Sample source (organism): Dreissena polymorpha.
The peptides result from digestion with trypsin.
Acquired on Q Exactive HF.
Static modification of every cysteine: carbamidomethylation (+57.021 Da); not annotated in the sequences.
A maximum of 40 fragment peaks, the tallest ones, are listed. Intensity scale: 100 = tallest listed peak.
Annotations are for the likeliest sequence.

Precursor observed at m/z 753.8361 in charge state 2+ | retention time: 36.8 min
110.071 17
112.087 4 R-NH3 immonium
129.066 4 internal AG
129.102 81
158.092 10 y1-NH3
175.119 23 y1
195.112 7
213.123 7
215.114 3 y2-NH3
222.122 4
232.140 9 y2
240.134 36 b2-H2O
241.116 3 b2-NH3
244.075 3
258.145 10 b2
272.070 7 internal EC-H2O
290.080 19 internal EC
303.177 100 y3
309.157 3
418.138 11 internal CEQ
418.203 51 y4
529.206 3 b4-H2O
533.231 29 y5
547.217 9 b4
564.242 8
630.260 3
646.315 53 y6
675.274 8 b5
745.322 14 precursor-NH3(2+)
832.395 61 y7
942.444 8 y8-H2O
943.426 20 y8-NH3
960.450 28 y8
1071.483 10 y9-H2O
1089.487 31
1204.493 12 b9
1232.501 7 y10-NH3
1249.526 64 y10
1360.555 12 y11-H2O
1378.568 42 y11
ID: KECEQWLDDAGR - very strong, 99%
Modified residues: only the fixed ones
Theoretical neutral mass: 1505.6569 Da
Precursor error: +0.5 ppm
Backbone bonds with an ion: 10 of 11
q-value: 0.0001
Observed mass: 1505.658 Da